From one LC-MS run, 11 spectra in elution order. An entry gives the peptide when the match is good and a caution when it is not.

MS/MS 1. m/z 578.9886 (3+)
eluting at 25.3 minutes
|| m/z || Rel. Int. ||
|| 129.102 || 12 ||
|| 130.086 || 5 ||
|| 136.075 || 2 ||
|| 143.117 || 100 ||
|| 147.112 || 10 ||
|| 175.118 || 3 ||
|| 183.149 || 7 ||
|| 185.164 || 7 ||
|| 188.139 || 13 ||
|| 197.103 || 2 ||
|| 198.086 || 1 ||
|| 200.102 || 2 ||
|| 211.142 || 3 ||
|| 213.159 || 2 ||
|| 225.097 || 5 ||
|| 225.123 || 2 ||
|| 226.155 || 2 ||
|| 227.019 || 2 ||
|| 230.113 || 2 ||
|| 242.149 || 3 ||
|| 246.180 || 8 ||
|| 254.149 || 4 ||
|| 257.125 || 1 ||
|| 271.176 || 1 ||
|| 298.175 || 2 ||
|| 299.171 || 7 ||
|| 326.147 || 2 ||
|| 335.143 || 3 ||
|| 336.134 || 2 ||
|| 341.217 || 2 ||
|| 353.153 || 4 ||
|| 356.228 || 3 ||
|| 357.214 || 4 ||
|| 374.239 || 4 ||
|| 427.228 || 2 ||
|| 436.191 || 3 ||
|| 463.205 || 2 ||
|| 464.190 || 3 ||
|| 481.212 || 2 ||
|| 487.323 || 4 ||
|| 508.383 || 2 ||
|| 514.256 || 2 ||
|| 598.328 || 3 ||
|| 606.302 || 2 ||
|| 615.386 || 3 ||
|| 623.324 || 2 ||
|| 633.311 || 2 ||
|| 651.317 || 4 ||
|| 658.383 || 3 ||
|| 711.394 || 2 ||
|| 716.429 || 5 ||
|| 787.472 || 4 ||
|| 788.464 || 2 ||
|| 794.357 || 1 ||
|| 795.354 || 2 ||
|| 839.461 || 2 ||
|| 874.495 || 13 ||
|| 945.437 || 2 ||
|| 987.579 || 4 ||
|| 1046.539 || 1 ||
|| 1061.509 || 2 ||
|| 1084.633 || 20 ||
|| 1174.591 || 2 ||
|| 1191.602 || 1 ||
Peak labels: 147.112: y1 +K | 246.180: y2 +V | 374.239: y3 +Q | 487.323: y4 +I | 615.386: y5 +Q | 716.429: y6 +T | 787.472: y7 +A | 874.495: y8 +S | 987.579: y9 +L | 1084.633: y10 +P | 299.171: b2 +(cam)-LQ | 427.228: b3 +Q | 514.256: b4 +S | 651.317: b5 +H | 129.102: y1-H2O | 130.086: y1-NH3 | 356.228: y3-H2O | 357.214: y3-NH3 | 633.311: b5-H2O | 143.117: a1 | 271.176: a2 | 623.324: a5 | 183.149: PL-CO internal | 197.103: SH-CO internal | 211.142: PL internal | 225.097: SH internal | 230.113: TQ internal | 242.149: QI internal | 257.125: QQ internal | 298.175: PLS internal | 335.143: QSH-H2O internal | 341.217: IQV internal | 353.153: QSH internal | 481.212: QQSH internal
Possible peptides:
  (cam)-LQQSHPLSATQIQVK (moderate, 70%)

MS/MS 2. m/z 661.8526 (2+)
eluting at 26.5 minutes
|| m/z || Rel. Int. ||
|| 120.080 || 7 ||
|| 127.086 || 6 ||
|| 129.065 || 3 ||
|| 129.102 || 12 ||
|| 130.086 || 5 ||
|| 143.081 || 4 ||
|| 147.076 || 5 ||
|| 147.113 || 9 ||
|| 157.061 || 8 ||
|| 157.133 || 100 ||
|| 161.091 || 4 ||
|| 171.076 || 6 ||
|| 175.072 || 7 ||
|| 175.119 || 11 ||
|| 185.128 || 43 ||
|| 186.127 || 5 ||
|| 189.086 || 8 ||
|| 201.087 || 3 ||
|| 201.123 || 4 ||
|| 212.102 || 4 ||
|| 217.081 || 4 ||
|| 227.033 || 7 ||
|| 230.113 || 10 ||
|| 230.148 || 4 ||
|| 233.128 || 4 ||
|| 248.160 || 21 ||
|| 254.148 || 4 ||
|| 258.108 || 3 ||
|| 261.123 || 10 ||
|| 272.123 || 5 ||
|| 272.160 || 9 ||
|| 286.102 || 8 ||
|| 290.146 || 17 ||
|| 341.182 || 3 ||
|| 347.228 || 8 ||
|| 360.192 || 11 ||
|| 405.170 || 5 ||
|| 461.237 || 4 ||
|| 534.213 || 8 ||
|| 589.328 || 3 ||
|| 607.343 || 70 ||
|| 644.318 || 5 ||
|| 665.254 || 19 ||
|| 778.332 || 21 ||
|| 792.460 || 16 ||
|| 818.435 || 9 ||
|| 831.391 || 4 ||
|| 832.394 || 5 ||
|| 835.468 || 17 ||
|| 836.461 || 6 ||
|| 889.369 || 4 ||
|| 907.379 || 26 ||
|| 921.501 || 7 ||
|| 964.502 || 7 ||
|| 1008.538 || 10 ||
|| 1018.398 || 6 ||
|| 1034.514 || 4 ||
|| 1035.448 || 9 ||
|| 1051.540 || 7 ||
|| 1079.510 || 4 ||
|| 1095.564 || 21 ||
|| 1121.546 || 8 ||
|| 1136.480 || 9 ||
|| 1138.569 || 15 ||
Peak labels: 147.113: y1 +K | 248.160: y2 +T | 347.228: y3 +V | 607.343: y5 +PY | 835.468: y7 +GK(carb) | 964.502: y8 +E | 1051.540: y9 +S | 1138.569: y10 +S | 185.128: b2 +AL | 272.160: b3 +S | 129.102: y1-H2O | 130.086: y1-NH3 | 230.148: y2-H2O | 589.328: y5-H2O | 818.435: y7-NH3 | 1034.514: y9-NH3 | 1121.546: y10-NH3 | 254.148: b3-H2O | 341.182: b4-H2O | 157.133: a2 | 147.076: SS-CO internal | 157.061: SS-H2O internal | 175.072: SS internal | 189.086: SE-CO internal | 201.123: LS internal | 217.081: SE internal | 233.128: PY-CO internal | 261.123: PY internal | 360.192: PYV internal | 461.237: PYVT internal
Possible peptides:
  ALSSEGK(carb)PYVTK (strong, 90%)
Precursor error: +2.2 ppm
Cleavages seen: 8 of 11
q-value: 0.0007

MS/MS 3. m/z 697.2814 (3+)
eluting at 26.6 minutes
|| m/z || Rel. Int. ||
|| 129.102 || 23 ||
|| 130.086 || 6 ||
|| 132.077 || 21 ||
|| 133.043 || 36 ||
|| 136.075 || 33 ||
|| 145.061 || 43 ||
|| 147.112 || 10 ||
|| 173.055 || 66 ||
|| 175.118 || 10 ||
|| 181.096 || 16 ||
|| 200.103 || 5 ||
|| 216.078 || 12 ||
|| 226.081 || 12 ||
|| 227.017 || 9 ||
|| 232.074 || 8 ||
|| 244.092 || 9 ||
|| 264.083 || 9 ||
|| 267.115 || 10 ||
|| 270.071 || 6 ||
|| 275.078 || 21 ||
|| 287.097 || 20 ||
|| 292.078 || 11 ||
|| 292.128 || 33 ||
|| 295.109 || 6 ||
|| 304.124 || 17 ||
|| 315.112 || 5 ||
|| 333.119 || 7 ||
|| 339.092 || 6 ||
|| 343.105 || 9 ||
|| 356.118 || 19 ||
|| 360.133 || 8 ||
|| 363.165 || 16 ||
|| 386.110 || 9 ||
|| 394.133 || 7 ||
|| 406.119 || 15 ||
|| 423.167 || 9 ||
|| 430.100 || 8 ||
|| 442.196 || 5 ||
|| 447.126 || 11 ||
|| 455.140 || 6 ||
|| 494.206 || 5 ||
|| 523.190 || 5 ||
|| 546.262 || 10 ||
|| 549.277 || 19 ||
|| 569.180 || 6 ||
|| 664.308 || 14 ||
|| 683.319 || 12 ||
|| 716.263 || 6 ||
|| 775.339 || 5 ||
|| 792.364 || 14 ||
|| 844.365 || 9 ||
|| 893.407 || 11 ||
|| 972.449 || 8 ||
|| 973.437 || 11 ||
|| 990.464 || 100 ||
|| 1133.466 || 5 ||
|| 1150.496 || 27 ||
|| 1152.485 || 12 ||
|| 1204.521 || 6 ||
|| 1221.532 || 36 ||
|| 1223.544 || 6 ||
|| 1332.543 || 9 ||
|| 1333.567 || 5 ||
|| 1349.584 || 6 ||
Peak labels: 147.112: y1 +K | 549.277: y4 +C(cam)NK | 664.308: y5 +D | 792.364: y6 +Q | 893.407: y7 +T | 990.464: y8 +P | 1150.496: y9 +C(cam) | 1221.532: y10 +A | 1349.584: y11 +Q | 173.055: b1 +(carb)-E | 287.097: b2 +N | 447.126: b3 +C(cam) | 129.102: y1-H2O | 130.086: y1-NH3 | 775.339: y6-NH3 | 972.449: y8-H2O | 973.437: y8-NH3 | 1133.466: y9-NH3 | 1204.521: y10-NH3 | 1332.543: y11-NH3 | 270.071: b2-NH3 | 430.100: b3-NH3 | 145.061: a1 | 200.103: QA internal | 232.074: AC(cam) internal | 244.092: QD internal | 264.083: C(cam)M-CO internal | 267.115: MY-CO internal | 275.078: NC(cam) internal | 292.078: C(cam)M internal | 292.128: YQ internal | 295.109: MY internal | 360.133: QAC(cam) internal | 363.165: YQA internal | 406.119: NC(cam)M internal | 423.167: MYQ internal | 455.140: C(cam)MY internal | 494.206: MYQA internal | 569.180: NC(cam)MY internal | 716.263: PTQDC(cam)N internal | 133.043: imm(C(cam)) | 136.075: imm(Y)
Possible peptides:
  (carb)-ENC(cam)MYQAC(cam)PTQDC(cam)NKK (strong, 90%)
Precursor error: +4.9 ppm
Cleavages seen: 12 of 15
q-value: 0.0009

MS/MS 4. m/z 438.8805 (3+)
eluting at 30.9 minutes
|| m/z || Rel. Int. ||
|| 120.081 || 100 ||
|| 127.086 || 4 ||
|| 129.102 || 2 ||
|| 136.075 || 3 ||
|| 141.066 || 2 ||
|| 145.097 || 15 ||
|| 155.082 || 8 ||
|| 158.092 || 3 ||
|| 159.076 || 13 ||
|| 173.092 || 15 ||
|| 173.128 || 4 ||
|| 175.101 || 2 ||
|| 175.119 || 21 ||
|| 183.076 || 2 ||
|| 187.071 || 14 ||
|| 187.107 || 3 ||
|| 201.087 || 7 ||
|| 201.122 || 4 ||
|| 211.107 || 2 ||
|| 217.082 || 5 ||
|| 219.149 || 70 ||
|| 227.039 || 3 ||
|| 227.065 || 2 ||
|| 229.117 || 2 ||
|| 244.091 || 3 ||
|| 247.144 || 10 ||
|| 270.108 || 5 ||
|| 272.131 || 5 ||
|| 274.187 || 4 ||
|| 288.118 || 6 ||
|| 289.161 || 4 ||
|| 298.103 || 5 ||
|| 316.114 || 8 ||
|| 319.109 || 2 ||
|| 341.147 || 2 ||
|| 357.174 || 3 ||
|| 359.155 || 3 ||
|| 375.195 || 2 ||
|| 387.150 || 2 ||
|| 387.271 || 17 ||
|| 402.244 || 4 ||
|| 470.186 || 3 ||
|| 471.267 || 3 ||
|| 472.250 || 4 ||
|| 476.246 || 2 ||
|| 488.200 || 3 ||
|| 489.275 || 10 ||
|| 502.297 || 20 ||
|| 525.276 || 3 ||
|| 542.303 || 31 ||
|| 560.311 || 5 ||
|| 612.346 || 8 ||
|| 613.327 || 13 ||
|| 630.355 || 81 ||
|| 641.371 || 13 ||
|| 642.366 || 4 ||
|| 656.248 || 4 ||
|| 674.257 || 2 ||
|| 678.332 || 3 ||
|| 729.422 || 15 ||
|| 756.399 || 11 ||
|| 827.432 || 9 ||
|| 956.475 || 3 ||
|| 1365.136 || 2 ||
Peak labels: nothing assigned
Possible peptides: no reliable match

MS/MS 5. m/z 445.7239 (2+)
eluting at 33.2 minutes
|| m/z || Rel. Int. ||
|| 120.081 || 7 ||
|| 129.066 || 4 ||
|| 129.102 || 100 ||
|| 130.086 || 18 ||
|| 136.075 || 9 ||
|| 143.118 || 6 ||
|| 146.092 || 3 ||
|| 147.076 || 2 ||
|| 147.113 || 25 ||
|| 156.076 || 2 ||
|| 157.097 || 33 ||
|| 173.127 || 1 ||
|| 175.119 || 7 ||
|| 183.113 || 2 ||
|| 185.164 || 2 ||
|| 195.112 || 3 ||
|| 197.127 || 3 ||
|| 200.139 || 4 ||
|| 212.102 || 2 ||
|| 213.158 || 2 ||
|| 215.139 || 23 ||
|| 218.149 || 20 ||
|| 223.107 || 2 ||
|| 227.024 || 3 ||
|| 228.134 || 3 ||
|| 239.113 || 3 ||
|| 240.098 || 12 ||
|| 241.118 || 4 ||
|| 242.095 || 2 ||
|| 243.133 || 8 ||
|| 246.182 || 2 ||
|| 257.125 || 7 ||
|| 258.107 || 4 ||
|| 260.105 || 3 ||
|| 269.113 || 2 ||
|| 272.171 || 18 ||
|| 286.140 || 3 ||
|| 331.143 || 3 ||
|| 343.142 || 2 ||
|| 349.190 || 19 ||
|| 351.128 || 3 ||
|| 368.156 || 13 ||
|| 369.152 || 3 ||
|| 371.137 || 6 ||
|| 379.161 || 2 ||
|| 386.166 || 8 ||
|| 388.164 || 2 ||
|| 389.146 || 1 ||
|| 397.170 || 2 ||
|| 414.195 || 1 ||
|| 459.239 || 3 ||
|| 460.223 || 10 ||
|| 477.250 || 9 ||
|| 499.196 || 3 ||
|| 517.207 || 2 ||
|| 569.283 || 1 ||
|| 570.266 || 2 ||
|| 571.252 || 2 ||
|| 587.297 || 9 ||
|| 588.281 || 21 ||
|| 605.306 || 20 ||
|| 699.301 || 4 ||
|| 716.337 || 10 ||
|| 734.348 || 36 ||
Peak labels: 147.113: y1 +K | 218.149: y2 +A | 349.190: y3 +M | 477.250: y4 +Q | 605.306: y5 +Q | 734.348: y6 +E | 157.097: b1 +(carb)-L | 286.140: b2 +E | 414.195: b3 +Q | 130.086: y1-NH3 | 200.139: y2-H2O | 459.239: y4-H2O | 460.223: y4-NH3 | 588.281: y5-NH3 | 716.337: y6-H2O | 397.170: b3-NH3 | 129.102: a1 | 240.098: EQ-H2O internal | 257.125: QQ internal | 258.107: EQ internal | 260.105: QM internal | 331.143: QMA internal | 368.156: EQQ-H2O internal | 386.166: EQQ internal | 388.164: QQM internal | 517.207: EQQM internal
Possible peptides:
  (carb)-LEQQMAK (moderate, 80%)

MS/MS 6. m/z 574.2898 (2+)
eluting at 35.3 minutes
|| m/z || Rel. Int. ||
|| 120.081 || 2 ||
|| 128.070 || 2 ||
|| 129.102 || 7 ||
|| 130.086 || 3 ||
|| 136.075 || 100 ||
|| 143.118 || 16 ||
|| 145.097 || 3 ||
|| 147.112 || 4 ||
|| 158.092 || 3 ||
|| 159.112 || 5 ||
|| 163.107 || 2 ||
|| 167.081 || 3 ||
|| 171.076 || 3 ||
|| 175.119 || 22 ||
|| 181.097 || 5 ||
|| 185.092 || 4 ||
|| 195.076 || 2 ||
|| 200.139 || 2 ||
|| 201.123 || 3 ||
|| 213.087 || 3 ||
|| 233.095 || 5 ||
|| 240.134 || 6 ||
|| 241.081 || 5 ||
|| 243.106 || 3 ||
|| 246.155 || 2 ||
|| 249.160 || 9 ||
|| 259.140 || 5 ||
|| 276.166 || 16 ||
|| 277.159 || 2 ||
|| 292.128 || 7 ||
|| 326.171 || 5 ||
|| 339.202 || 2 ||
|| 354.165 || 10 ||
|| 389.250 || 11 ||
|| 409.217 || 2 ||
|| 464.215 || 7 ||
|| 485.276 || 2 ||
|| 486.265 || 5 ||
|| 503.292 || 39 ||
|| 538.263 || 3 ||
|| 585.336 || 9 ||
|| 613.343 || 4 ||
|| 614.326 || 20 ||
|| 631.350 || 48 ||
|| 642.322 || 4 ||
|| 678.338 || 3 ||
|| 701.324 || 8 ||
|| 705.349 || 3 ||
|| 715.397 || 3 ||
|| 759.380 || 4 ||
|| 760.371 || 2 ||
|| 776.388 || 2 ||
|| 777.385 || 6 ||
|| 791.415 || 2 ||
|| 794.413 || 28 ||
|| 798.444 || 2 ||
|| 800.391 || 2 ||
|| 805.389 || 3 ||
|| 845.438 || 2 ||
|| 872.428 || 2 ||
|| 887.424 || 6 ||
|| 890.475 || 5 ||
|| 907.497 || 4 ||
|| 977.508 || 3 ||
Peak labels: 175.119: y1 +R | 276.166: y2 +T | 389.250: y3 +L | 503.292: y4 +N | 631.350: y5 +Q | 794.413: y6 +Y | 907.497: y7 +L | 241.081: b2 +EE(-h2o) | 354.165: b3 +L | 158.092: y1-NH3 | 259.140: y2-NH3 | 486.265: y4-NH3 | 613.343: y5-H2O | 614.326: y5-NH3 | 777.385: y6-NH3 | 890.475: y7-NH3 | 213.087: a2 | 326.171: a3 | 243.106: QN internal | 292.128: YQ internal | 136.075: imm(Y)
Possible peptides:
  EE(-h2o)LYQNLTR (weak, 45%)
  E(-h2o)ELYQNLTR (weak, 45%)
Positional isomers that this scan does not fully resolve.

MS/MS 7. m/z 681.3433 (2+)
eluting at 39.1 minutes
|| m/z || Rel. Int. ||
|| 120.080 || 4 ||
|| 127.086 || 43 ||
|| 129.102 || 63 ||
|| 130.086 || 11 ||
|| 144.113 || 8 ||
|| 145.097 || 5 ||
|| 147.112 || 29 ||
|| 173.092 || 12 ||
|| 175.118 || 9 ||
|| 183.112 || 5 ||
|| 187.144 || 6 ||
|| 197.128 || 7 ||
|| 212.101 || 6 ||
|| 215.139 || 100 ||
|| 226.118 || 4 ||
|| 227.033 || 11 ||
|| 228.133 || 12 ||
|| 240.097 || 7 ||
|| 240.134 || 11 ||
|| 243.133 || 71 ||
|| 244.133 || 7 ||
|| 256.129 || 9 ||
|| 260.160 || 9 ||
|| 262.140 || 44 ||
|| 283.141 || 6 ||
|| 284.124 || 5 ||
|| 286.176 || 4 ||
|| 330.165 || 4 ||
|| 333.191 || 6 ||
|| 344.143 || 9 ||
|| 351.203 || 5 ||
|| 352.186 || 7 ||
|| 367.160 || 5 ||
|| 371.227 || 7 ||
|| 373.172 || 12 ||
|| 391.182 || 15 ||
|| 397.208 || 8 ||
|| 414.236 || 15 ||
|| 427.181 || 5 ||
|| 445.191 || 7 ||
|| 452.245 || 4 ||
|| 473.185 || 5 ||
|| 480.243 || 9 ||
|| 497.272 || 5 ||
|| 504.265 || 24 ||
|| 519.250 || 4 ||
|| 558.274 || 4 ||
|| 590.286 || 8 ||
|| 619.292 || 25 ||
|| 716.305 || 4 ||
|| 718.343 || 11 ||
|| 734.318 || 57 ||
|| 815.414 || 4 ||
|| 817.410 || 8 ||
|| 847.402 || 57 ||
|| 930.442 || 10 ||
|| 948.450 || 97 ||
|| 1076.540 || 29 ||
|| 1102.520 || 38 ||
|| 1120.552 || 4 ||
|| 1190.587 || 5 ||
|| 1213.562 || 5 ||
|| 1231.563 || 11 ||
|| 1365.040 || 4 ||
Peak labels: 147.112: y1 +K | 262.140: y2 +D | 391.182: y3 +E | 504.265: y4 +L | 619.292: y5 +D | 734.318: y6 +D | 847.402: y7 +I | 948.450: y8 +T | 243.133: b2 +LE | 414.236: b3 +K(carb) | 129.102: y1-H2O | 130.086: y1-NH3 | 373.172: y3-H2O | 716.305: y6-H2O | 930.442: y8-H2O | 1102.520: y9-NH3 | 1231.563: y10-NH3 | 397.208: b3-NH3 | 497.272: b4-H2O | 215.139: a2 | 330.165: TID internal | 344.143: IDD internal | 445.191: TIDD internal | 473.185: DDLE internal
Possible peptides:
  LEK(carb)TIDDLEDK (strong, 85%)
Precursor error: -0.1 ppm
Cleavages seen: 9 of 10
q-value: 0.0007

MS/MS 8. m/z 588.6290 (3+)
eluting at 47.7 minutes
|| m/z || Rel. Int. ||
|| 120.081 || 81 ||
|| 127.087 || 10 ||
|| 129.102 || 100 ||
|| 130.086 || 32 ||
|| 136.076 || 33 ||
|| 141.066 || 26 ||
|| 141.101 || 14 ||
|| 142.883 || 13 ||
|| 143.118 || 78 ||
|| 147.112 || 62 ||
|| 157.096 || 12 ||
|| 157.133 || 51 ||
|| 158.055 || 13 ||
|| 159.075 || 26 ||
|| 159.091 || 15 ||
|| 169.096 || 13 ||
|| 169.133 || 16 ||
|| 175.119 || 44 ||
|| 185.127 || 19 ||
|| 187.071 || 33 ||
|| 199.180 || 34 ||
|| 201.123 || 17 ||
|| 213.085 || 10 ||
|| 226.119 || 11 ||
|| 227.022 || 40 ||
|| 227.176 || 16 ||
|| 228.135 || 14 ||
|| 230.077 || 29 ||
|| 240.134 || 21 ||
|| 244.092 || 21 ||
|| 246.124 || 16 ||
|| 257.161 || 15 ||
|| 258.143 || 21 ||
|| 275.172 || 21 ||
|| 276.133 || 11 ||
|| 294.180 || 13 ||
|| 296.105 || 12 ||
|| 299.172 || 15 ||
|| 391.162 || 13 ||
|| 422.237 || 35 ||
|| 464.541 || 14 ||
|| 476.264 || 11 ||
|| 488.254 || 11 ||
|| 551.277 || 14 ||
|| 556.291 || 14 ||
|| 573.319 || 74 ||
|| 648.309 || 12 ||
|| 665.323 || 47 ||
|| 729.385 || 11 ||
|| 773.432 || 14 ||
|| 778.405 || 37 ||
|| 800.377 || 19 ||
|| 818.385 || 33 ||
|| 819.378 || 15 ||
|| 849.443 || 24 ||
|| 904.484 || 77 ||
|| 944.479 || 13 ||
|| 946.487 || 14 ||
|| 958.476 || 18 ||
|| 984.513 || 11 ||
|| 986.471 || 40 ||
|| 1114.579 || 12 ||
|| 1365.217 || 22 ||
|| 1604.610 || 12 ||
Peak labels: 147.112: y1 +K | 275.172: y2 +Q | 422.237: y3 +F | 551.277: y4 +E | 665.323: y5 +N | 778.405: y6 +L | 849.443: y7 +A | 946.487: y8 +P | 230.077: b2 +(carb)-GE | 818.385: b7 | 986.471: b9 +PA | 129.102: y1-H2O | 130.086: y1-NH3 | 257.161: y2-H2O | 258.143: y2-NH3 | 648.309: y5-NH3 | 800.377: b7-H2O | 958.476: a9 | 299.172: ALN internal | 391.162: NEF internal | 120.081: imm(F)
Possible peptides:
  (carb)-GETFRPSPALNEFQK (moderate, 75%)

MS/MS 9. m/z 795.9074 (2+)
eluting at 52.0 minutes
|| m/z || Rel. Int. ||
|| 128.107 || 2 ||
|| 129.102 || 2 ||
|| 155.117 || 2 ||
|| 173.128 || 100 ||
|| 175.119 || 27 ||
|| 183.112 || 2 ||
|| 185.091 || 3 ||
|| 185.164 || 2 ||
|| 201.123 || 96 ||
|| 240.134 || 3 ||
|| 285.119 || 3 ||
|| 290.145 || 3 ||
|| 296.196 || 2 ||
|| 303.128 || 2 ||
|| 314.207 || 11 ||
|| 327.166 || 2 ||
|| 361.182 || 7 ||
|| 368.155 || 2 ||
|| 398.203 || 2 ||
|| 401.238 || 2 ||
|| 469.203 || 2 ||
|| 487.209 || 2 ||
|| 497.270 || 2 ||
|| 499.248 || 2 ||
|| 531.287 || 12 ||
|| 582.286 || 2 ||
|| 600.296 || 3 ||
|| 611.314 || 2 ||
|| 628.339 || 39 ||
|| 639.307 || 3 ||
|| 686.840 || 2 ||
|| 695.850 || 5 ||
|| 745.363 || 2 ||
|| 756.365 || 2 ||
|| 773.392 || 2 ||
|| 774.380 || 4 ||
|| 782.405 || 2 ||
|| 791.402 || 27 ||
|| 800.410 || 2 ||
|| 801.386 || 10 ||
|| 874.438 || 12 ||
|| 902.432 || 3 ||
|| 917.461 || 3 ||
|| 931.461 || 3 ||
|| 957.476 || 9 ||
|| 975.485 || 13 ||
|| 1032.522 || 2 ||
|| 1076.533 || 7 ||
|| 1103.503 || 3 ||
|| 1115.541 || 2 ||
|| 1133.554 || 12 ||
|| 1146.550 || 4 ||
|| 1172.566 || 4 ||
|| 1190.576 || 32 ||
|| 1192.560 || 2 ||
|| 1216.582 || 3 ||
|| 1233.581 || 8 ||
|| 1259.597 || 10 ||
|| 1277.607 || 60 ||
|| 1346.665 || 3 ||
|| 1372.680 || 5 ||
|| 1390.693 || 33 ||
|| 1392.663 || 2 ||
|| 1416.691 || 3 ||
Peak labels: 175.119: y1 +R | 290.145: y2 +D | 1277.607: y11 | 639.307: y11 2+ | 1390.693: y12 +L | 695.850: y12 2+ | 201.123: b2 +TV | 314.207: b3 +L | 1416.691: b13 | 801.386: y6-NH3 | 1259.597: y11-H2O | 1372.680: y12-H2O | 686.840: y12-H2O 2+ | 183.112: b2-H2O | 296.196: b3-H2O | 173.128: a2
Possible peptides:
  TVLDSGISE(cam)VRSDR (very weak, 20%)
  TVLSDGISE(cam)VRSDR (very weak, 10%)
The order of two neighbouring residues is in doubt.

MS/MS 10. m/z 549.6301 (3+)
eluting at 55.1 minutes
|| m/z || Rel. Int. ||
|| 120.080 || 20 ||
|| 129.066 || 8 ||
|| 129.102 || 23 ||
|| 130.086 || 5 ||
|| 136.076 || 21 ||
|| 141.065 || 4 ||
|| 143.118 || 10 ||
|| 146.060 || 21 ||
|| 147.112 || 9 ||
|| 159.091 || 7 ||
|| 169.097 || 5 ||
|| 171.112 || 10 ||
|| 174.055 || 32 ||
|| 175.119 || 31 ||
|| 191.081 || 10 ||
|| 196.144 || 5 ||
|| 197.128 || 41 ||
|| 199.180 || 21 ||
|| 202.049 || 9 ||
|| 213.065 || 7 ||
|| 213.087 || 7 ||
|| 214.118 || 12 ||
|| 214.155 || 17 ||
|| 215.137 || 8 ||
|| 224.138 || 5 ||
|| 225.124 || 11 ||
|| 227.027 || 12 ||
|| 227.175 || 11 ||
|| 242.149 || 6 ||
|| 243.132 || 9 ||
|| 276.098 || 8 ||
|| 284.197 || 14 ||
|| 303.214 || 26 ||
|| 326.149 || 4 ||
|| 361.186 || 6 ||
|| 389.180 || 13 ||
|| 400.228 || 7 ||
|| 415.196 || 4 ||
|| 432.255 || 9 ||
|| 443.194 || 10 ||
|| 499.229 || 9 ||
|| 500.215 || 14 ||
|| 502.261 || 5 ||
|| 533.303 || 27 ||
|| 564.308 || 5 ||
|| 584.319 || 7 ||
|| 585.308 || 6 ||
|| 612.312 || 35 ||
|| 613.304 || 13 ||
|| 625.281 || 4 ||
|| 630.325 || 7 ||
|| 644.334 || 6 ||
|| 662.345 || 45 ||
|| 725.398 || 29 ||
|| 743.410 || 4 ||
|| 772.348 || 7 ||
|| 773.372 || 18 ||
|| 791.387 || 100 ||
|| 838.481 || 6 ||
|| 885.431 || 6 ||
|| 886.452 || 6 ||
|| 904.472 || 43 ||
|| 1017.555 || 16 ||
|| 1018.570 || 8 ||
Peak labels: 175.119: y1 +R | 303.214: y2 +K | 432.255: y3 +E | 533.303: y4 +T | 662.345: y5 +E | 791.387: y6 +E | 904.472: y7 +I | 1017.555: y8 +L | 242.149: b2 +QL | 630.325: b5 +W(diox)GL | 743.410: b6 +L | 644.334: y5-H2O | 773.372: y6-H2O | 224.138: b2-H2O | 225.124: b2-NH3 | 443.194: b3-NH3 | 499.229: b4-H2O | 500.215: b4-NH3 | 612.312: b5-H2O | 725.398: b6-H2O | 838.481: b7-H2O | 214.155: a2 | 143.118: GL-CO internal | 171.112: GL internal | 199.180: LL-CO internal | 215.137: IE-CO internal | 227.175: LL internal | 243.132: IE internal | 276.098: W(diox)G internal | 284.197: GLL internal | 389.180: LW(diox)G internal | 502.261: LW(diox)GL internal | 159.091: imm(W)
Possible peptides:
  QLW(diox)GLLIEETEKR (strong, 90%)
Precursor error: +0.6 ppm
Cleavages seen: 9 of 12
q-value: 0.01

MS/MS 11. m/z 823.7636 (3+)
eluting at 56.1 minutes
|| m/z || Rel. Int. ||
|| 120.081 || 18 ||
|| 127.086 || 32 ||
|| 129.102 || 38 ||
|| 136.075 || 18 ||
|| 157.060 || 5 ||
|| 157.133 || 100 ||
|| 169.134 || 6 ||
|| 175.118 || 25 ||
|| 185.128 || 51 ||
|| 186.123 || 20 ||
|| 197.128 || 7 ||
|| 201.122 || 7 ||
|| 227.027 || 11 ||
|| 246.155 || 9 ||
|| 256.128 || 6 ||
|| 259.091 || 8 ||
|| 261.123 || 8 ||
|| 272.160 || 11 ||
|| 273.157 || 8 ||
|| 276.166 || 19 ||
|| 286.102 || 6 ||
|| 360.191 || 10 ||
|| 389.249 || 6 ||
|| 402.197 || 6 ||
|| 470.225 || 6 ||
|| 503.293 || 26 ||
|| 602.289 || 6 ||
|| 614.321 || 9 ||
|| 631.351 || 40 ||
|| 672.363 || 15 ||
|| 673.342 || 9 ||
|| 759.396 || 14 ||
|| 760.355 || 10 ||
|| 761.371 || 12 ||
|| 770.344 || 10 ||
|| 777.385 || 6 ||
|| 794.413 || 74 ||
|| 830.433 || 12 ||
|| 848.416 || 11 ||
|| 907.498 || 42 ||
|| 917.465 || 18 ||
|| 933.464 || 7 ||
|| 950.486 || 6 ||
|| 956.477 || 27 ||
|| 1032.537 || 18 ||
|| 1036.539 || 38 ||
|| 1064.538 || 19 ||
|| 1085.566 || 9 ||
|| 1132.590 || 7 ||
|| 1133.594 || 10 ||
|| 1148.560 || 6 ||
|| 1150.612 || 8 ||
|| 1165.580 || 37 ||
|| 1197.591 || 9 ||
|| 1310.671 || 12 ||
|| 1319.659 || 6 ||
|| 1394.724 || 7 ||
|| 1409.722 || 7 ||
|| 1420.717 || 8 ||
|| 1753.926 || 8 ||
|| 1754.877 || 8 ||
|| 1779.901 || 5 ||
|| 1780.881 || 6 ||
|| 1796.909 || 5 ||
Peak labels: 175.118: y1 +R | 276.166: y2 +T | 389.249: y3 +L | 503.293: y4 +N | 631.351: y5 +Q | 794.413: y6 +Y | 907.498: y7 +L | 1036.539: y8 +E | 1165.580: y9 +E | 1796.909: y14 | 185.128: b2 +AL | 272.160: b3 +S | 933.464: b9 | 1032.537: b10 +V | 186.123: y3-H2O 2+ | 614.321: y5-NH3 | 777.385: y6-NH3 | 1148.560: y9-NH3 | 1319.659: y10-NH3 | 1420.717: y11-NH3 | 1779.901: y14-NH3 | 470.225: b5-H2O | 157.133: a2 | 201.122: LS internal | 259.091: EE internal | 261.123: PY internal | 273.157: TK(carb) internal | 360.191: PYV internal | 402.197: TK(carb)E internal | 136.075: imm(Y)
Possible peptides:
  ALSSEGKPYVTK(carb)EELYQNLTR (strong, 90%)
Precursor error: +5.8 ppm
Cleavages seen: 14 of 20
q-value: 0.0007

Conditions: Organism: Homo sapiens. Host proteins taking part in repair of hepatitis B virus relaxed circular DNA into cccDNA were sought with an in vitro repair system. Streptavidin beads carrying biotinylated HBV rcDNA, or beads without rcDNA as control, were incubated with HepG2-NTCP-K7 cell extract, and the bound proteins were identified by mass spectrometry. The sample: strain: HepG2-NTCP-K7; material: cell extract; time: 5 min; extract: streptavidin bead pull-down, urea elution. Digestion protease: trypsin. Instrument: Orbitrap Exploris 480; fragmentation: HCD.